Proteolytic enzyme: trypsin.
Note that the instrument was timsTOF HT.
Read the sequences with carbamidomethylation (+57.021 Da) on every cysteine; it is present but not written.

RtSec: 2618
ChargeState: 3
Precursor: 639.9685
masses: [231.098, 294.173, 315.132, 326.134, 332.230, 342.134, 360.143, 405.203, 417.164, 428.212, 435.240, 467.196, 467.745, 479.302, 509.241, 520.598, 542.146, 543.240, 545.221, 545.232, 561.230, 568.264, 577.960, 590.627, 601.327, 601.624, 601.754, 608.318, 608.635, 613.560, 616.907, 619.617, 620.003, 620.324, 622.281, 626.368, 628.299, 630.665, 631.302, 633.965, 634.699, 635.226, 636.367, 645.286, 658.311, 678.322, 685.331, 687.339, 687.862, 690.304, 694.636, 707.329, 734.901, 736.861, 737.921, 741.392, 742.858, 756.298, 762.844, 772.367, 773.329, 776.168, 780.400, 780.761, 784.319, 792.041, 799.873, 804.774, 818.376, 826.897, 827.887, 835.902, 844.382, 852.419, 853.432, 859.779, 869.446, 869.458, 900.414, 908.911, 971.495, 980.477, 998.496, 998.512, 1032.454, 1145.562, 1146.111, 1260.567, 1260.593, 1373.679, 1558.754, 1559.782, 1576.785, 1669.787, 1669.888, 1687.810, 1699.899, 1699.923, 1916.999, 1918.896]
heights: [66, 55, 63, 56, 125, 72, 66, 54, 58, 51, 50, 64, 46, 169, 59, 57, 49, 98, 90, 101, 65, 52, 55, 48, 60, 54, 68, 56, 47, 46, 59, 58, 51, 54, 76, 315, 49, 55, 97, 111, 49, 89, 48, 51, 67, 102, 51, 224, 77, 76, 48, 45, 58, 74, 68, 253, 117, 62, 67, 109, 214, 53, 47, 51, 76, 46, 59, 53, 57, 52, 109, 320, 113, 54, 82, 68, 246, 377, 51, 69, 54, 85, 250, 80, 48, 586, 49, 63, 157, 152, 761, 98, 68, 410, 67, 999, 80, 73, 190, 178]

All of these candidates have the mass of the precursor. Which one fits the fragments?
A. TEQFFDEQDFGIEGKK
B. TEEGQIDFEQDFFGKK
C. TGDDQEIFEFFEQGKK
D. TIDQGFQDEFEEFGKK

Chosen: B (TEEGQIDFEQDFFGKK). Matched b and y ion counts: 4 for A, 19 for B, 2 for C and 3 for D.

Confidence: very strong
Ion assignments:
* 231.098 = b2
* 315.132 = internal-EGQ
* 332.230 = y3
* 342.134 = b3-H2O
* 360.143 = b3
* 417.164 = b4
* 428.212 = internal-EGQI
* 467.196 = internal-DFFG
* 479.302 = y4
* 545.221 = b5
* 622.281 = y10-NH3^2
* 626.368 = y5
* 633.965 = precursor-H2O^3
* 658.311 = b6
* 687.339 = y11^2
* 741.392 = y6
* 742.858 = y12-NH3^2
* 756.298 = b7-NH3
* 773.329 = b7
* 835.902 = y14-NH3^2
* 852.419 = y7-NH3
* 869.446 = y7
* 900.414 = y15-NH3^2
* 908.911 = y15^2
* 980.477 = y8-H2O
* 998.496 = y8
* 1145.562 = y9
* 1260.593 = y10
* 1373.679 = y11
* 1558.754 = y13
* 1669.787 = y14-H2O
* 1687.810 = y14